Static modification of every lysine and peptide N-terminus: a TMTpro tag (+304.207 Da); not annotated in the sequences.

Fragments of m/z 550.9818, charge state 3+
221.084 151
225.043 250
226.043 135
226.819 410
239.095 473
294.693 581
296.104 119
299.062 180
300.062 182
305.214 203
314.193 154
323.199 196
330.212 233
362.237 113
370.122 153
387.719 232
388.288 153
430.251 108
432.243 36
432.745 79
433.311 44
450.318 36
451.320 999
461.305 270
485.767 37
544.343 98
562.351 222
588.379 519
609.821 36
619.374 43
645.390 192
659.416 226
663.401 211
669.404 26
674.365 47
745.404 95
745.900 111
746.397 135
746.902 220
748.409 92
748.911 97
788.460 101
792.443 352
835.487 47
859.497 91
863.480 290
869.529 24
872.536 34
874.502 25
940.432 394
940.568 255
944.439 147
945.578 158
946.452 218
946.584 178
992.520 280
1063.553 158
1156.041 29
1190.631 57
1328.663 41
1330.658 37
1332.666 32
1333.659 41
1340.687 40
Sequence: GVTTEAEAHK (firm)
Mods: only the fixed ones
Calculated mass: 1649.9234 Da
Explained intensity: 50%
Bond coverage: 9 of 9
Source protein: diguanylate cyclase (pleD, Q6MQU2)
Residues: 52-61
Marked peaks: 451.320: y1; 588.379: y2; 294.693: y2(2+); 659.416: y3; 330.212: y3(2+); 788.460: y4; 859.497: y5; 430.251: y5(2+); 1190.631: y8; 362.237: b1; 461.305: b2; 562.351: b3; 663.401: b4; 792.443: b5; 863.480: b6; 992.520: b7; 1063.553: b8; 485.767: y6-H2O(2+); 544.343: b3-H2O; 645.390: b4-H2O; 433.311: a2; 835.487: a6; 305.214: cleaved tag

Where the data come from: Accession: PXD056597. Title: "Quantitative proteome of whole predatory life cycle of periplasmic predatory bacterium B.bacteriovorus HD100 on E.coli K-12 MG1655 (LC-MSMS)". The sample was obtained from Bdellovibrio bacteriovorus HD100. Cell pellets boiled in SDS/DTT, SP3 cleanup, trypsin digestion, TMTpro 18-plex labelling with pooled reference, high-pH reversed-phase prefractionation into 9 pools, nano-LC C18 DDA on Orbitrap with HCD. Cleaved with trypsin. Run on Orbitrap Fusion Lumos.